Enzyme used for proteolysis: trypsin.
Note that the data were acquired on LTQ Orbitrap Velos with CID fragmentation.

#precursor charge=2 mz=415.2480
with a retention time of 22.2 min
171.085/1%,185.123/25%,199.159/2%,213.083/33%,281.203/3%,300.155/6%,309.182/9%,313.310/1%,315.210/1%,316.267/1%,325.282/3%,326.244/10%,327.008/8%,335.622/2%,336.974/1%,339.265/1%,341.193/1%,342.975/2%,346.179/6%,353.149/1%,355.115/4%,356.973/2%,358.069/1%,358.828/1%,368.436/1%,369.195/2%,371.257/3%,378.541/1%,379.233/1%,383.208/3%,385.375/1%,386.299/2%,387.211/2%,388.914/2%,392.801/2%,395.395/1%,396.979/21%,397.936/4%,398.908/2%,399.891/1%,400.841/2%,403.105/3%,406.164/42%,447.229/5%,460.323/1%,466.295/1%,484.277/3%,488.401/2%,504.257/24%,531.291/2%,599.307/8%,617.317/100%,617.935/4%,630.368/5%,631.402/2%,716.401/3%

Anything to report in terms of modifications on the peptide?
No, nothing to report.

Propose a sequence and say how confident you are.
IVLGTGNR
Assignment confidence: 99%

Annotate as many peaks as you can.
mz,ion
300.155,y6-H2O(2+)
309.182,y6(2+)
326.244,b3
346.179,y3
447.229,y4
466.295,b5-H2O
504.257,y5
599.307,y6-H2O
617.317,y6
716.401,y7

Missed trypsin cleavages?
None present.